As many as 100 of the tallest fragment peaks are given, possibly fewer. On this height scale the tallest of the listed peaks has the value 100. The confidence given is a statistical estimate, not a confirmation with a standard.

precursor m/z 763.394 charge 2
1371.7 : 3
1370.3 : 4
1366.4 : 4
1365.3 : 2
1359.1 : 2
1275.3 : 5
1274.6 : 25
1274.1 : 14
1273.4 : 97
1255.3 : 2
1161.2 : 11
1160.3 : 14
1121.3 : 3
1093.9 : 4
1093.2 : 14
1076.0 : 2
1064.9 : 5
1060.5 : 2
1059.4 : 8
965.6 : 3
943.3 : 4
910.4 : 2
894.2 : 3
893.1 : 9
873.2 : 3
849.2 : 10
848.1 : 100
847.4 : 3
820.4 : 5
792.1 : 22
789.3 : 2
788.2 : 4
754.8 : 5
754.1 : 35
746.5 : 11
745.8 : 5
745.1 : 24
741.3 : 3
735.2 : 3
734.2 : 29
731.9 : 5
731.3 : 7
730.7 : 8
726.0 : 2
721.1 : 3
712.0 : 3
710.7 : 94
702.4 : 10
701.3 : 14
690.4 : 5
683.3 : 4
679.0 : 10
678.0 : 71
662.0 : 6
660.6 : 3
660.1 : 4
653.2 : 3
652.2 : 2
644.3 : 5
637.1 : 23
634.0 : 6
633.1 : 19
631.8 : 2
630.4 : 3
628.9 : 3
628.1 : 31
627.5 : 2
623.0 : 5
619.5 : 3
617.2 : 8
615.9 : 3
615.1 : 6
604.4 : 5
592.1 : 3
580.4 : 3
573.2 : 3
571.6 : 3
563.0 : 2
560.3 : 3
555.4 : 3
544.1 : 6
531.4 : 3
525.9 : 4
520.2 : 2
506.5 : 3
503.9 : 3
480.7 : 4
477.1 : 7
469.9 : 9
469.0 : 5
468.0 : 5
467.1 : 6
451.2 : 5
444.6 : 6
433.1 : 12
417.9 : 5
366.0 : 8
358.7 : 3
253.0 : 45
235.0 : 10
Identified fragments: 253.0 [y2]; 366.0 [y3]; 433.1 [b1]; 467.1 [y4]; 520.2 [b2]; 563.0 [y5-H2O]; 615.1 [b3-H2O]; 633.1 [b3]; 634.0 [b3 M+1]; 660.1 [y6-H2O]; 678.0 [y6]; 679.0 [y6 M+1]; 734.2 [b4]; 735.2 [b4 M+1]; 754.1 [precursor-H2O^2+]; 792.1 [y7]; 848.1 [b5]; 849.2 [b5 M+1]; 893.1 [y8]; 894.2 [y8 M+1]; 1059.4 [b7]; 1060.5 [b7 M+1]; 1093.2 [y10]; 1160.3 [b8]; 1161.2 [b8 M+1]; 1273.4 [b9]
Shortlist:
* (tmtpro)-QSITNPNTIM(ox)S	99%
Intensity explained: 52%
Measured neutral mass: 1524.773 Da
Peptide ends: one end was not made by the enzyme

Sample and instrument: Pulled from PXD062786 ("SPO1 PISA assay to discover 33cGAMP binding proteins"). Species: Bacillus phage SPO1. Conditions of this sample: material: phage-infected cell lysate; extract: soluble protein after heat treatment (PISA); multiplexed conditions: buffer control, 3′3′-cGAMP 200 µM, 3′3′-cGG 200 µM; heat gradient 48–58 °C. Digestion: trypsin. Setup: Orbitrap Eclipse, CID. Fragment tolerance: 0.5 m/z.